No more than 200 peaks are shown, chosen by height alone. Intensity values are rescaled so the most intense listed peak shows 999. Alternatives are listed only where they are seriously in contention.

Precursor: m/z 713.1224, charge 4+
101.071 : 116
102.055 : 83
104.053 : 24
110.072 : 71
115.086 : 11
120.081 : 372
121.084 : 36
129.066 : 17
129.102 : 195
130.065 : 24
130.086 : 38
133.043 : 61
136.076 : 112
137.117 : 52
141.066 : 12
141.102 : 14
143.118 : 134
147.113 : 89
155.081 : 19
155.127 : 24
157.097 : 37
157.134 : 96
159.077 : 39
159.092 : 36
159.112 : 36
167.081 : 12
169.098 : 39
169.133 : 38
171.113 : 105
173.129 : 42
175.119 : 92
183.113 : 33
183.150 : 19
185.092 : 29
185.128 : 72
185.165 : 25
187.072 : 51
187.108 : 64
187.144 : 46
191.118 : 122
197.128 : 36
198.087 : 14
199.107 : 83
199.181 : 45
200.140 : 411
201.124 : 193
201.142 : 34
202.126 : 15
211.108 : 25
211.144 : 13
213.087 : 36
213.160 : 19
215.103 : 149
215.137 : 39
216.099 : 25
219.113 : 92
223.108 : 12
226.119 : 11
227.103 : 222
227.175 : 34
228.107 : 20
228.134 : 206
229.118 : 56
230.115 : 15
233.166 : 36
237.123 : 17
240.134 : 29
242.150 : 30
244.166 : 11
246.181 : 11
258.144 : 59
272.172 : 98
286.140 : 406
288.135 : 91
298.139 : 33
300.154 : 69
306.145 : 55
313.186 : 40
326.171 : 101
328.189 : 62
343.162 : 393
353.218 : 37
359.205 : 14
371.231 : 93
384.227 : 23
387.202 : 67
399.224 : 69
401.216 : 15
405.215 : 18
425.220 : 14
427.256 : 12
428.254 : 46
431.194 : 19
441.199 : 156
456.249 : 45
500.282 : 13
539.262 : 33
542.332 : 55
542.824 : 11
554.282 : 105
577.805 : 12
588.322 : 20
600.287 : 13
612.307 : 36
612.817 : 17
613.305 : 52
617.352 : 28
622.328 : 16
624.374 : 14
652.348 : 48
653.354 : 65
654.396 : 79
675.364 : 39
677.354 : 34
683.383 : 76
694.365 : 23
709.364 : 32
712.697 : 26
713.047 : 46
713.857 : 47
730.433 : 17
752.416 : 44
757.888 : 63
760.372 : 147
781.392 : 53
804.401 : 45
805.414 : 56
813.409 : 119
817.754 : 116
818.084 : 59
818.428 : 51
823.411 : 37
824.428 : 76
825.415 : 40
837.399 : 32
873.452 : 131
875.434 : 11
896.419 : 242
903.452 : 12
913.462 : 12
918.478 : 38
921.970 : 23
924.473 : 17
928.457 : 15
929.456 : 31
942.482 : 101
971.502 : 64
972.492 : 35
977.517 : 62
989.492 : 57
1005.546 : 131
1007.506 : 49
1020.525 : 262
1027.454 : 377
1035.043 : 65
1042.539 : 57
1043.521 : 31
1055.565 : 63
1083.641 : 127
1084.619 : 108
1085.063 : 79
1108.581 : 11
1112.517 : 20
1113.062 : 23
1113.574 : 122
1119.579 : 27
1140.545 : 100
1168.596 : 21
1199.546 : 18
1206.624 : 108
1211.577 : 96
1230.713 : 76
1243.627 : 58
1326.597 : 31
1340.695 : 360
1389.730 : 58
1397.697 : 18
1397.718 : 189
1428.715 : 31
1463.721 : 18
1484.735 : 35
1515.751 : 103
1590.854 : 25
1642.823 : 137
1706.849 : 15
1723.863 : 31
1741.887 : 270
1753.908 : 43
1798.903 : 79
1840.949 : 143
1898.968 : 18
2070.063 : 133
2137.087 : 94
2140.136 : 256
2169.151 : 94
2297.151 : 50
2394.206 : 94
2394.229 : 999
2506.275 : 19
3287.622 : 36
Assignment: [+57.0215]-GLDIPEVDLVVQSSPPKDVESYIHR (70%); alternatively other (30%)
Ions assigned: 2394.229 is y21, 200.140 is a2, 343.162 is b3, 1340.695 is y11, 1741.887 is y15, 228.134 is b2, 441.199 is int. PEVD, 1840.949 is y16, 1642.823 is y14, 813.409 is y14-NH3(2+), 101.071 is immonium Q, 136.076 is immonium Y, 554.282 is int. PEVDL, 326.171 is int. DIP, 175.119 is y1, 102.055 is immonium E, 110.072 is immonium H, 1035.043 is y18(2+), 653.354 is int. PEVDLV, 757.888 is y13(2+), 328.189 is int. VDL, 977.517 is y17(2+), 1243.627 is y10, 2297.151 is y20, 428.254 is a4, 804.401 is y6, 456.249 is b4, 675.364 is y5, 201.142 is a2 13C, 1723.863 is y15-H2O, 588.322 is y4, 622.328 is y10(2+), 427.256 is int. VDLV, 903.452 is y7, 1108.581 is b10

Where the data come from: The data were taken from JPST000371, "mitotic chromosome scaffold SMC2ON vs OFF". The sample comes from Gallus gallus. Recorded for this sample: material: mitotic chromosome scaffold; silac mix: SMC2 on versus SMC2 off. Cleaved with trypsin. Instrument of acquisition: LTQ Orbitrap Velos.